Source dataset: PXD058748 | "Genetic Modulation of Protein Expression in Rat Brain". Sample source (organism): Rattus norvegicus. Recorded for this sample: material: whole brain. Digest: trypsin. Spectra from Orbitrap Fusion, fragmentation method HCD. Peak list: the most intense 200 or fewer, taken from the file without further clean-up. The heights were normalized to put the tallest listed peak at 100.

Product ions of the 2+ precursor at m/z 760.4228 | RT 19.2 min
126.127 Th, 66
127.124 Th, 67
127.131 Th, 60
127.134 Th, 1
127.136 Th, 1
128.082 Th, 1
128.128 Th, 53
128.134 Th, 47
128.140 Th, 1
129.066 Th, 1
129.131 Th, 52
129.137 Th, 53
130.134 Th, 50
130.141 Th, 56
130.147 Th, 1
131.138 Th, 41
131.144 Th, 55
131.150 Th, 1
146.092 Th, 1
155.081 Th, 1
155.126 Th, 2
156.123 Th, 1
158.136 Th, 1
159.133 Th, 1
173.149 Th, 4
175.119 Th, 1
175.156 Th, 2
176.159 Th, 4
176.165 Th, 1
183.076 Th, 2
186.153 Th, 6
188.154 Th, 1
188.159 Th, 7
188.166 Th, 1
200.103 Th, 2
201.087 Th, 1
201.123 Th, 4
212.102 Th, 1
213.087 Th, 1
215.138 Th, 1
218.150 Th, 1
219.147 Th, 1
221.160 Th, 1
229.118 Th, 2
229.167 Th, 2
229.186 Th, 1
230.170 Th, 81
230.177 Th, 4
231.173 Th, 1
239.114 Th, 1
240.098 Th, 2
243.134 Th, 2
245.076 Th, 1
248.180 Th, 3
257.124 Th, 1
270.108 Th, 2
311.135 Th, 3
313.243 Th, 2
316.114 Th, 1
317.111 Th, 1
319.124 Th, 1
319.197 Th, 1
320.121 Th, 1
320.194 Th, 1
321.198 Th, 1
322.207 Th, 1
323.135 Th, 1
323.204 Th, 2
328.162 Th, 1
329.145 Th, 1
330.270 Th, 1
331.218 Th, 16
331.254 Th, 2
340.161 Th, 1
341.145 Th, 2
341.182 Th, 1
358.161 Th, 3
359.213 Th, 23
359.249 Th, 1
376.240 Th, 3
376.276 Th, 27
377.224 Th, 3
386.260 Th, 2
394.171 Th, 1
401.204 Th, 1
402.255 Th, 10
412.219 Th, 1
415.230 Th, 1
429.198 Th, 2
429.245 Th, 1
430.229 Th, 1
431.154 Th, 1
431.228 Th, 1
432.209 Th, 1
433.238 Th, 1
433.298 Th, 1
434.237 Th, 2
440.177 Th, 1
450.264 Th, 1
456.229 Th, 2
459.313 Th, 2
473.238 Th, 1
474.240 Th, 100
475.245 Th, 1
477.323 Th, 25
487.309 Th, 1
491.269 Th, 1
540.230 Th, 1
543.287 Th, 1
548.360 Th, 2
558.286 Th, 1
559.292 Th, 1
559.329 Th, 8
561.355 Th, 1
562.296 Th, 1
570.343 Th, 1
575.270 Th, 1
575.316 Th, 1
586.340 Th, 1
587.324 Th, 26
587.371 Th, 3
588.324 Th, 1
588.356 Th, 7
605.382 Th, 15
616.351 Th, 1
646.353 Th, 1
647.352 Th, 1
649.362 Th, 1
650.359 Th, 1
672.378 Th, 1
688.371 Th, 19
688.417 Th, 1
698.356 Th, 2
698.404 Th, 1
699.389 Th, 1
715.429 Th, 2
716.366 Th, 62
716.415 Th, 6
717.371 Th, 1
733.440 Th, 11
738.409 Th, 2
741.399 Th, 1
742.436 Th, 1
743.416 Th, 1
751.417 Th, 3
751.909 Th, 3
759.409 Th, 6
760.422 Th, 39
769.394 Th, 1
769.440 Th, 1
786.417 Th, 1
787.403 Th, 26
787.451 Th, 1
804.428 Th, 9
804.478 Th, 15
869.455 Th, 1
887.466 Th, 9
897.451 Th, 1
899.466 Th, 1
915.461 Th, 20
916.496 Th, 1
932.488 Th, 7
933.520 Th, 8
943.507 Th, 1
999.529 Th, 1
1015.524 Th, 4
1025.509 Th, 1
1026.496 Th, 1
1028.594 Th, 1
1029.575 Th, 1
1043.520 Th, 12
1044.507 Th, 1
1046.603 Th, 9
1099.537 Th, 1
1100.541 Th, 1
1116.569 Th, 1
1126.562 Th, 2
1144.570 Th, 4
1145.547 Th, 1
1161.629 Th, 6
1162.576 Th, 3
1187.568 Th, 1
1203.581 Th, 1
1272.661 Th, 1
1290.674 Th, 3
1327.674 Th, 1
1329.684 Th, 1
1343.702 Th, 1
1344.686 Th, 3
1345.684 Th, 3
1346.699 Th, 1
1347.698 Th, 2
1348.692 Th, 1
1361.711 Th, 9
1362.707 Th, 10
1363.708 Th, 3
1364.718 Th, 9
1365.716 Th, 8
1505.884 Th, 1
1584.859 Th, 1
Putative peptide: [TMT6plex]-EDLEAQQTK[TMT6plex] (confident)
Modifications: a TMT 6/10/11-plex tag on the N-terminus and a TMT 6/10/11-plex tag on K9 | Formula: C59[13C]8H112N14[15N]2O23 | Calculated monoisotopic mass: 1518.8295 Da | Precursor error: +1.0 ppm | Measured neutral mass: 1518.831 Da | Residues the ladder does not order: none
Fragment annotation:
| m/z | ion |
|---|---|
| 126.127 | tag reporter |
| 127.124 | tag reporter |
| 127.131 | tag reporter |
| 127.134 | tag reporter |
| 127.136 | tag reporter |
| 128.128 | tag reporter |
| 128.134 | tag reporter |
| 128.140 | tag reporter |
| 129.131 | tag reporter |
| 129.137 | tag reporter |
| 130.134 | tag reporter |
| 130.141 | tag reporter |
| 130.147 | tag reporter |
| 131.138 | tag reporter |
| 131.144 | tag reporter |
| 131.150 | tag reporter |
| 183.076 | int EA-H2O |
| 200.103 | int AQ |
| 201.087 | int EA |
| 201.123 | int DL-CO |
| 215.138 | int LE-CO |
| 229.118 | int DL |
| 230.170 | cleaved tag |
| 231.173 | cleaved tag M+1 |
| 243.134 | int LE |
| 257.124 | int QQ |
| 311.135 | int EAQ-H2O |
| 328.162 | int AQQ |
| 329.145 | int EAQ |
| 331.218 | a1 |
| 358.161 | int DLE |
| 359.213 | b1 |
| 359.249 | y1-NH3 |
| 376.276 | y1 |
| 429.198 | int DLEA |
| 456.229 | b2-H2O |
| 459.313 | y2-H2O |
| 474.240 | b2 |
| 475.245 | b2 M+1 |
| 477.323 | y2 |
| 559.329 | a3 |
| 587.324 | b3 |
| 587.371 | y3-H2O |
| 588.324 | b3 M+1 |
| 588.356 | y3-NH3 |
| 605.382 | y3 |
| 688.371 | a4 |
| 698.356 | b4-H2O |
| 715.429 | y4-H2O |
| 716.366 | b4 |
| 716.415 | y4-NH3 |
| 717.371 | b4 M+1 |
| 733.440 | y4 |
| 751.417 | prec-H2O²⁺ |
| 751.909 | prec-NH3²⁺ |
| 759.409 | a5 |
| 760.422 | prec²⁺ |
| 769.394 | b5-H2O |
| 787.403 | b5 |
| 787.451 | y5-NH3 |
| 804.478 | y5 |
| 887.466 | a6 |
| 897.451 | b6-H2O |
| 915.461 | b6 |
| 916.496 | y6-NH3 |
| 933.520 | y6 |
| 1015.524 | a7 |
| 1025.509 | b7-H2O |
| 1026.496 | b7-NH3 |
| 1028.594 | y7-H2O |
| 1029.575 | y7-NH3 |
| 1043.520 | b7 |
| 1046.603 | y7 |
| 1116.569 | a8 |
| 1126.562 | b8-H2O |
| 1144.570 | b8 |
| 1161.629 | y8 |